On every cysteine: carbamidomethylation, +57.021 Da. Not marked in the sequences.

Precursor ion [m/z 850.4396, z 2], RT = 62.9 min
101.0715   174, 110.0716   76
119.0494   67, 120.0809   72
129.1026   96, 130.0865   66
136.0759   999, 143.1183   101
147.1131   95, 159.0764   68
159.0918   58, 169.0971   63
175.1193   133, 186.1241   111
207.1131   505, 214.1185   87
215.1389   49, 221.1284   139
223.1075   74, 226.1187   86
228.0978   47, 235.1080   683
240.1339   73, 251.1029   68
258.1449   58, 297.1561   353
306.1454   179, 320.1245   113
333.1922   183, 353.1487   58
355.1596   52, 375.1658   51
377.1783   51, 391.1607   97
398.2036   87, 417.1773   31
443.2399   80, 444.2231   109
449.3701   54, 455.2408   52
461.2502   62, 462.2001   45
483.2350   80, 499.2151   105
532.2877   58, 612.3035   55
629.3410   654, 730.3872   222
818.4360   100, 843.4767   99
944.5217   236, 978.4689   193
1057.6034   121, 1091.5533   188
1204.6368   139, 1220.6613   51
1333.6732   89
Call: YAASSYLTLTPAQWK (99%)
Calculated mass: 1698.8617 Da
Mass error: +1.7 ppm
Matched intensity: 70%
Bond coverage: 12 of 14
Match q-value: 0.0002
Source protein: Immmunoglobulin lambda light chain variable region (IGL, A0A0A1E6L5)
Location: 196-210
Taxon: Equus caballus
Measured neutral mass: 1698.865 Da
Order not shown by the fragments: Y1-A2
Ions assigned:
ion	m/z
Q immonium	101.0715
y1-H2O	129.1026
y1-NH3	130.0865
Y immonium	136.0759
y1	147.1131
internal AS	159.0764
W immonium	159.0918
internal PA	169.0971
a2	207.1131
internal LT	215.1389
internal SY-CO	223.1075
b2	235.1080
internal SY	251.1029
internal PAQ	297.1561
b3	306.1454
y2	333.1922
b4-H2O	375.1658
internal TPAQ	398.2036
y3-H2O	443.2399
y3-NH3	444.2231
y3	461.2502
b5-H2O	462.2001
internal PAQW	483.2350
y4	532.2877
y5	629.3410
y6	730.3872
y7	843.4767
y8	944.5217
y9	1057.6034
y10	1220.6613

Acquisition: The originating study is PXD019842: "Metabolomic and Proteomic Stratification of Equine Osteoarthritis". Species: Equus caballus. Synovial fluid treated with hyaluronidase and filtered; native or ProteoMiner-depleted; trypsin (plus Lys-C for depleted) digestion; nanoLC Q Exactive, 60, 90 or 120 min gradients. Sample conditions: material: synovial fluid; extract: ProteoMiner depleted. Peptides were produced with trypsin as the protease. Instrument used: Q Exactive.